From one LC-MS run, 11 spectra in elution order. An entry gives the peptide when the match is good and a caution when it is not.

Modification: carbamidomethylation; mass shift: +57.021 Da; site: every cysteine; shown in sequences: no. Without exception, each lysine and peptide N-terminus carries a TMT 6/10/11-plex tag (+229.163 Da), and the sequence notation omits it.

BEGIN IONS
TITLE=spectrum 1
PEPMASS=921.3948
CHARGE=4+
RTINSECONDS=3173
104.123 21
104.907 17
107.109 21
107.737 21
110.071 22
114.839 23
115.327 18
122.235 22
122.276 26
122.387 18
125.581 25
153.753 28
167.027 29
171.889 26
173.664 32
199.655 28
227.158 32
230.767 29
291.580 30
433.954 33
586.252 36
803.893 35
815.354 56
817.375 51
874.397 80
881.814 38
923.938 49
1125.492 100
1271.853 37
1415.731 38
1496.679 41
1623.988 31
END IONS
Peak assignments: 110.071 (imm. H), 586.252 (y4), 815.354 (y7), 817.375 (b12²⁺), 874.397 (b13²⁺), 923.938 (b14²⁺), 1125.492 (b17²⁺), 1496.679 (b11)
Candidate: IQCATGYEQSEHNVCQDIDECTAGTHNCR
Match probability: 90%
Monoisotopic mass: 3681.5504 Da
Intensity explained: 40%
Taxon: Felis catus

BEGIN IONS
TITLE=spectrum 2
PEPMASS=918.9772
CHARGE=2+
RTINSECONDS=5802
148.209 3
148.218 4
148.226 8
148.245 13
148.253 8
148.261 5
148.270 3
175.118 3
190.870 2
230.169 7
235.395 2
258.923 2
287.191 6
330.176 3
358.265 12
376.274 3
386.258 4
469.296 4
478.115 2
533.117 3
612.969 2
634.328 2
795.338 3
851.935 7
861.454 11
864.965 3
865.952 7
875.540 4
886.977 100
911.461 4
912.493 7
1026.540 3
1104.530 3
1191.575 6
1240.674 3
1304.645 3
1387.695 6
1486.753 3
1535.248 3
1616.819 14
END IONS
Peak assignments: 175.118 (y1), 230.169 (whole tag), 287.191 (b1), 330.176 (y3-NH3), 358.265 (a2), 386.258 (b2), 469.296 (b3-CH4SO), 634.328 (y5), 861.454 (b6), 886.977 (precursor-CH4SO²⁺), 912.493 (b7-CH4SO), 1026.540 (b8-CH4SO), 1104.530 (y9), 1191.575 (y10), 1240.674 (b10-CH4SO), 1304.645 (y11), 1387.695 (y12-CH4SO), 1486.753 (y13-CH4SO)
Candidate: GVM(+15.99)LSQDNITWTAR
Match probability: 99%
Monoisotopic mass: 1835.9403 Da
Intensity explained: 64%
Taxon: Felis catus

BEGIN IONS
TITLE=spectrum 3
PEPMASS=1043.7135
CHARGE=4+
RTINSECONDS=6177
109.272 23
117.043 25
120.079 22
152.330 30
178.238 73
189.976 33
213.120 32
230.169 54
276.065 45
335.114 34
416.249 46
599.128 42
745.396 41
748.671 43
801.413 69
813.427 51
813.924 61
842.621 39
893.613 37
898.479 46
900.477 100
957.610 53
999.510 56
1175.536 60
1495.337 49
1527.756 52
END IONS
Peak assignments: 230.169 (whole tag), 416.249 (b1), 801.413 (b5), 813.427 (y9²⁺), 813.924 (y9²⁺ M+1), 898.479 (y11²⁺), 900.477 (b6), 1175.536 (b8)
Candidate: WVNDGVCDCCDGTDEYNSGIVCENTCKEK
Match probability: 60%

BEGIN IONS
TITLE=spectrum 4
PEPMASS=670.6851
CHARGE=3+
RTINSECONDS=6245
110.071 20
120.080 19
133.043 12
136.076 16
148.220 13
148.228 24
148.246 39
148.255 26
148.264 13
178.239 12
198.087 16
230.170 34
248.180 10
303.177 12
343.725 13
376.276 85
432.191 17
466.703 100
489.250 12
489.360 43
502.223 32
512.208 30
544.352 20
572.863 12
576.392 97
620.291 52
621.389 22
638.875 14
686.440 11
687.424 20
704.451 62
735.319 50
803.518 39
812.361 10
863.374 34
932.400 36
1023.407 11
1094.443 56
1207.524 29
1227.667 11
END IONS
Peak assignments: 133.043 (imm. C(cam)), 230.170 (whole tag), 343.725 (y4-H2O²⁺), 376.276 (y1), 489.250 (b3), 489.360 (y2), 576.392 (y3), 620.291 (b4), 686.440 (y4-H2O), 687.424 (y4-NH3), 704.451 (y4), 735.319 (b5), 803.518 (y5), 863.374 (b6), 1023.407 (b7), 1094.443 (b8), 1207.524 (b9)
Candidate: GDSMDQCALVQSIK
Match probability: 99%
Monoisotopic mass: 2009.0327 Da
Intensity explained: 56%
Taxon: Felis catus

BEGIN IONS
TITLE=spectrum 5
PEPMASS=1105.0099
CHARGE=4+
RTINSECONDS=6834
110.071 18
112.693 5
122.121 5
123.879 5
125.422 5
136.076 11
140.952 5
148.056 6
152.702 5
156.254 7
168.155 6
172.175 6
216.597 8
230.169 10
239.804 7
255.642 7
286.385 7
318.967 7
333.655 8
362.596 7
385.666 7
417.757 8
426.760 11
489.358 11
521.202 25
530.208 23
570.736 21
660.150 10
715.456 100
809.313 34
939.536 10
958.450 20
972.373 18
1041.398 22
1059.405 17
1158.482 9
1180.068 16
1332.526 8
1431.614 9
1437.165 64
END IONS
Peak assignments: 110.071 (imm. H), 136.076 (imm. Y), 230.169 (whole tag), 417.757 (y5-H2O²⁺), 426.760 (y5²⁺), 489.358 (y2), 715.456 (y4), 809.313 (b5), 939.536 (y6), 958.450 (y23³⁺), 972.373 (b6), 1041.398 (b7-H2O), 1059.405 (b7), 1158.482 (b8), 1180.068 (y18²⁺), 1332.526 (b10), 1431.614 (b11), 1437.165 (y23²⁺)
Candidate: DSCGCYSVSSVLPGCAEPWNRGENFSCTASHPELK
Match probability: 90%
Monoisotopic mass: 4416.0074 Da
Intensity explained: 67%

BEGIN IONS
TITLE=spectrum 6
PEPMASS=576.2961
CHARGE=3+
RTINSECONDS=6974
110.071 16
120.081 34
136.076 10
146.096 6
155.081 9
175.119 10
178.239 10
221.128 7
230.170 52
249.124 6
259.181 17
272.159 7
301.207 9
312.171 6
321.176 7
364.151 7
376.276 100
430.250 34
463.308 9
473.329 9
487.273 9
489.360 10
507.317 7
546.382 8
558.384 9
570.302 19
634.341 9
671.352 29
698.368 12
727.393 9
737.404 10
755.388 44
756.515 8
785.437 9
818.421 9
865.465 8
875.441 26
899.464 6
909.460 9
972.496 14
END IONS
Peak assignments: 120.081 (imm. F), 175.119 (y1), 230.170 (whole tag), 301.207 (b1), 430.250 (b2), 570.302 (y4), 671.352 (y5), 698.368 (b6), 727.393 (a7), 755.388 (b7), 818.421 (y6), 875.441 (y7), 909.460 (b9), 972.496 (y8)
Candidate: AEPGGGGPGFTFTFR
Match probability: 99%
Monoisotopic mass: 1725.8678 Da
Intensity explained: 49%
Taxon: Felis catus

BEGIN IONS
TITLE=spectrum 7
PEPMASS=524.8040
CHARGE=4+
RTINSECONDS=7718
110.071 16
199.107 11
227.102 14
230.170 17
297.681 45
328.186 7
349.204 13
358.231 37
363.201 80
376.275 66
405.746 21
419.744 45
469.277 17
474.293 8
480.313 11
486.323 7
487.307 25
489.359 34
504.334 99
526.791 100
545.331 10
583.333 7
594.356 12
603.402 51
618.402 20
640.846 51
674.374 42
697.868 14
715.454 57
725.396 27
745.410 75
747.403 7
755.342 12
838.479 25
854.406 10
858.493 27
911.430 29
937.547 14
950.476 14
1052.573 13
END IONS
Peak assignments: 110.071 (imm. H), 230.170 (whole tag), 297.681 (b3²⁺), 328.186 (int. IVD), 363.201 (b4²⁺), 376.275 (y1), 419.744 (b5²⁺), 469.277 (b6²⁺), 480.313 (b2), 486.323 (y2-H2O), 487.307 (y2-NH3), 504.334 (y2), 526.791 (b7²⁺), 583.333 (b8²⁺), 594.356 (b3), 603.402 (y3), 640.846 (b9²⁺), 697.868 (b10²⁺), 725.396 (b4), 747.403 (b11²⁺), 838.479 (b5), 937.547 (b6), 1052.573 (b7)
Candidate: LHNMIVDLDNVVQK
Match probability: 99%
Monoisotopic mass: 2095.1865 Da
Intensity explained: 64%
Taxon: Felis catus

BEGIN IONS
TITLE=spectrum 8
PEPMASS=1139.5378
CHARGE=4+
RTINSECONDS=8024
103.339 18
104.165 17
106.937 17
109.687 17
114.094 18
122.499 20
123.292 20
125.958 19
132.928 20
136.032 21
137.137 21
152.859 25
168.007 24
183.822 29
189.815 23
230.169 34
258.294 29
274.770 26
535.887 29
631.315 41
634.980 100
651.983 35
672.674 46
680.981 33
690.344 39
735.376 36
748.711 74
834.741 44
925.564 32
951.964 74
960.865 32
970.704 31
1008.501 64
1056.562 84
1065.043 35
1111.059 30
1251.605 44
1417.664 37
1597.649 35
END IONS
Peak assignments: 230.169 (whole tag), 631.315 (b7²⁺), 634.980 (b13³⁺), 672.674 (b14³⁺), 690.344 (y6), 735.376 (b9²⁺), 748.711 (b16³⁺), 834.741 (b18³⁺), 951.964 (b13²⁺), 1008.501 (b14²⁺), 1056.562 (y10), 1065.043 (b15²⁺), 1251.605 (b18²⁺), 1417.664 (y13)
Candidate: EGDKEEDHAGTFQIIDEEETQFMSNCPVAVTESTPR
Match probability: 90%
Monoisotopic mass: 4554.1208 Da
Intensity explained: 55%
Taxon: Felis catus

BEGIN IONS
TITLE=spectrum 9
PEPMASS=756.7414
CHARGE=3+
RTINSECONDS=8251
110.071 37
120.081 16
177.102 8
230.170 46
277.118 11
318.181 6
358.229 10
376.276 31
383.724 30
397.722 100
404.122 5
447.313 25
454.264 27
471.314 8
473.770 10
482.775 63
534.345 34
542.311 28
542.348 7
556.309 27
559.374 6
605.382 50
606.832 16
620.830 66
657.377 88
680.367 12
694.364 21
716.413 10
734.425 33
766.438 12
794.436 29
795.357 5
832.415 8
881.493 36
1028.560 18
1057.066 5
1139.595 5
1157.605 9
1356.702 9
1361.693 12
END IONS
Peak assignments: 110.071 (imm. H), 120.081 (imm. F), 230.170 (whole tag), 277.118 (int. FE), 318.181 (int. LGF), 358.229 (b1), 376.276 (y1), 397.722 (b5²⁺), 447.313 (y2), 454.264 (b6²⁺), 471.314 (b2), 473.770 (b7-H2O²⁺), 482.775 (b7²⁺), 534.345 (y3), 542.348 (b3), 556.309 (b8²⁺), 605.382 (y4), 620.830 (b9²⁺), 657.377 (b4), 694.364 (b10²⁺), 716.413 (y5-H2O), 734.425 (y5), 766.438 (a5), 794.436 (b5), 832.415 (b12²⁺), 881.493 (y6), 1028.560 (y7), 1139.595 (y8-H2O), 1157.605 (y8), 1361.693 (y10)
Candidate: QLADHLGFEFFEASAK
Match probability: 99%
Monoisotopic mass: 2267.1992 Da
Intensity explained: 87%
Taxon: Felis catus

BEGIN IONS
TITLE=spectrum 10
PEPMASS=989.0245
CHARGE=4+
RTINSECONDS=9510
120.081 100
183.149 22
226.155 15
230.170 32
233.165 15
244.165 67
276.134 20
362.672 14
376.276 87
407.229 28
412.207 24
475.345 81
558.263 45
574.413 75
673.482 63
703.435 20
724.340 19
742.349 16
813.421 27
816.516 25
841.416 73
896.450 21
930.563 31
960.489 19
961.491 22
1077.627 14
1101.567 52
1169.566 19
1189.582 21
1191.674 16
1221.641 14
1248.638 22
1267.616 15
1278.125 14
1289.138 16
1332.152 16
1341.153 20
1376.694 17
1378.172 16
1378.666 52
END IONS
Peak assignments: 120.081 (imm. F), 230.170 (whole tag), 376.276 (y1), 475.345 (y2), 574.413 (y3), 673.482 (y4), 703.435 (b5), 816.516 (b6), 930.563 (b7), 1077.627 (b8), 1191.674 (b9), 1267.616 (b21-NH3²⁺), 1341.153 (b22-NH3²⁺), 1378.172 (b23²⁺)
Candidate: LFVGGLNFNTDEQALEDHFSSFGPISEVVVVK
Match probability: 90%
Monoisotopic mass: 3952.0664 Da
Intensity explained: 46%
Taxon: Felis catus

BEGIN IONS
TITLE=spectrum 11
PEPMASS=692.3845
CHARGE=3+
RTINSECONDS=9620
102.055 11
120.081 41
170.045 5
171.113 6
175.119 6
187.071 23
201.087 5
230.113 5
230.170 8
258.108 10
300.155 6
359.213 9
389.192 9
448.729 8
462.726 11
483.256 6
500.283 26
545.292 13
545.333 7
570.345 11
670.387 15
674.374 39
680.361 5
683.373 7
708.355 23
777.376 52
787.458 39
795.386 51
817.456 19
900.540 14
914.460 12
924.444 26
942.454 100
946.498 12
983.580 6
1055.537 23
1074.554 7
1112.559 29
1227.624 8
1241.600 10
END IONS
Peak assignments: 102.055 (imm. E), 120.081 (imm. F), 175.119 (y1), 230.170 (whole tag), 483.256 (y4-NH3), 500.283 (y4), 545.333 (b3), 670.387 (y6), 674.374 (b4), 787.458 (b5), 817.456 (y7), 900.540 (b6), 946.498 (y8), 983.580 (b7-H2O), 1074.554 (y9)
Candidate: MALELLTQEFGIPVER
Match probability: 99%
Monoisotopic mass: 2074.1336 Da
Intensity explained: 35%
Taxon: Felis catus

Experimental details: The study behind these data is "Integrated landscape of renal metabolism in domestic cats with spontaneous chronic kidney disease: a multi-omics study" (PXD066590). The sample under study is from Felis catus. Tissue bead-beaten in RIPA, spiked with beta-lactoglobulin, reduced, alkylated, acetone precipitated, trypsin/Lys-C digested, TMT 6-plex labelled, pooled, RP and SCX cleaned; nanoLC-MS/MS on Orbitrap Fusion Lumos, three injections per TMT set. Recorded for this sample: material: kidney medulla. Proteolysis was carried out with trypsin. Data acquired on Orbitrap Fusion Lumos.